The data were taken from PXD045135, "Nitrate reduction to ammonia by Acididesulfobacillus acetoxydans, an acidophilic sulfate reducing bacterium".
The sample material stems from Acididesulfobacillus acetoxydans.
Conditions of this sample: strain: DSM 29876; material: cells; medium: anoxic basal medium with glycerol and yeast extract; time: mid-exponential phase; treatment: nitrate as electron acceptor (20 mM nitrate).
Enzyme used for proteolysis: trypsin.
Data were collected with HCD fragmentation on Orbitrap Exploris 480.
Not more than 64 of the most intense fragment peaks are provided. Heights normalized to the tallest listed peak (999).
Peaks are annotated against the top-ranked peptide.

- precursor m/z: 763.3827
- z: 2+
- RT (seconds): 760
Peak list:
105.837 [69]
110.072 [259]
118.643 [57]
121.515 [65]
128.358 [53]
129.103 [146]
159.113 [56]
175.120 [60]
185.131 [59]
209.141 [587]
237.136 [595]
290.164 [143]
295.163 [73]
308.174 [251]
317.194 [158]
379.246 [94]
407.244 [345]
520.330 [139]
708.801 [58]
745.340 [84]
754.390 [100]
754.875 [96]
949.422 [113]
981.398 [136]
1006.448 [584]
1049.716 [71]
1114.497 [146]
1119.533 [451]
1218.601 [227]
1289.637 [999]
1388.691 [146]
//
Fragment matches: y(1) +R = 175.120 | y(3) +AA = 317.194 | y(10) = 949.422 | y(11) +G = 1006.448 | y(12) +I = 1119.533 | y(13) +V = 1218.601 | y(14) +A = 1289.637 | y(15) +V = 1388.691 | b(2) +HV = 237.136 | b(3) +A = 308.174 | b(4) +V = 407.244 | b(5) +I = 520.330 | b(3)-H2O = 290.164 | a(2) = 209.141 | a(4) = 379.246 | precursor-H2O++ = 754.390 | precursor-NH3++ = 754.875 | imm(H) = 110.072
Call: HVAVIGGGNSAMDAAR
Confidence: very high, 99%
Elemental formula: C62H104N22O21S; Precursor error: +2.7 ppm; Intensity explained: 83%; Bonds covered: 8 of 15; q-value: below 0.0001; Protein: Selenate reductase, YgfK subunit (DEACI_0297, A0A8S0Y4I8); Position in protein: 688-703; Taxon: Acididesulfobacillus acetoxydans; Precursor neutral mass: 1524.751 Da; Order taken from the database: G7-D13